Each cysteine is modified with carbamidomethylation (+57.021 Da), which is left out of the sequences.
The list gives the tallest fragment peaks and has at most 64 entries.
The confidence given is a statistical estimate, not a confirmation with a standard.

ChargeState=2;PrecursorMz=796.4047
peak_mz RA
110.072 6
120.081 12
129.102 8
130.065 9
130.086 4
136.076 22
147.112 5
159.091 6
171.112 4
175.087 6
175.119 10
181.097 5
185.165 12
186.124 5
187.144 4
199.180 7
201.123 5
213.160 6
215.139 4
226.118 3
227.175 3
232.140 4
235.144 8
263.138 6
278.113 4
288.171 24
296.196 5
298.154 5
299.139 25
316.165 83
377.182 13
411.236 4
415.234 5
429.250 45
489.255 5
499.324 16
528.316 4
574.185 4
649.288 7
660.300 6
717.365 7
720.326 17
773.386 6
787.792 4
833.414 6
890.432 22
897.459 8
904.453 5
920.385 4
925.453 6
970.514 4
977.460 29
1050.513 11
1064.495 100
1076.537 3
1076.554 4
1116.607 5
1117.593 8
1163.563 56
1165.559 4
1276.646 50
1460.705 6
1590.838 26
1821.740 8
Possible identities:
#1 LW(+15.99)LVSSGLACGAWR (more likely than not, 75%)
Fragment annotation:
175.119  y1 +R
489.255  y4 +GAW
649.288  y5 +C
720.326  y6 +A
833.414  y7 +L
890.432  y8 +G
977.460  y9 +S
1064.495  y10 +S
1163.563  y11 +V
1276.646  y12 +L
316.165  b2 +LW(+15.99)
429.250  b3 +L
528.316  b4 +V
1460.705  y13-18
298.154  b2-18
411.236  b3-18
288.171  a2
171.112  int. GL
185.165  int. LV-28
213.160  int. LV
415.234  int. W(+15.99)LV
159.091  imm(W)

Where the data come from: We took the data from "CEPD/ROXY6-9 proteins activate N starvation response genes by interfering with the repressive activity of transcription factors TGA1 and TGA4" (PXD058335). Sample organism: Arabidopsis thaliana. Proximity labeling (TurboID) was used to identify proteins near the glutaredoxin-like protein ROXY9/CEPD in Arabidopsis roots, to understand how CEPDs activate nitrogen starvation response genes through TGA1/TGA4 transcription factors. Roots from UBQ10:HA2-TurboID-ROXY9 lines (cepd quadruple mutant background) and a UBQ10:HA2-TurboID control line, grown under full-nutrition or full-to-low nitrogen transfer regimes, were biotin-labeled in 4 independent experiments. Sample details: strain: Col-0; material: root; treatment: biotin 150 µM, 1 h; extract: streptavidin pull-down of biotinylated proteins. Protease: trypsin. MS/MS acquired on Q Exactive HF. Note that fragments of known charge are reported as if singly charged.